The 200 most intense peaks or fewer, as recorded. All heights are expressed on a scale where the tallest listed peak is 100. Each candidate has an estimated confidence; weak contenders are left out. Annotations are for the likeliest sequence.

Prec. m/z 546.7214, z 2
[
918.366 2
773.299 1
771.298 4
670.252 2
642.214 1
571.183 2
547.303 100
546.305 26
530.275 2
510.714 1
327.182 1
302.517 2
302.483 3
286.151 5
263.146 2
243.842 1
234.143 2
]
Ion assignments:
* 234.143 = y_2
* 571.183 = y_4
* 670.252 = y_5
* 771.298 = y_6
* 918.366 = y_7
Rank 1: SSFTVDC[+119.0041]SK
Match probability: 0.85
Modifications: cysteinylation on C7; Chemical formula: C43H69N11O18S2; Theoretical neutral mass: 1091.4263 Da; Bonds covered: 5 of 8; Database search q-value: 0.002; Species: Homo sapiens; Neutral mass: 1091.428 Da; Stretches of unproven order: D6-C7, S8-K9

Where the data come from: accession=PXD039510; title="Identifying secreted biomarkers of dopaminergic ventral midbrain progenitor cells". The sample is from Homo sapiens. The sample: method: label-free LC-MS/MS, Q Exactive HF-X. Enzyme: trypsin. The peptide ions were fragmented by HCD.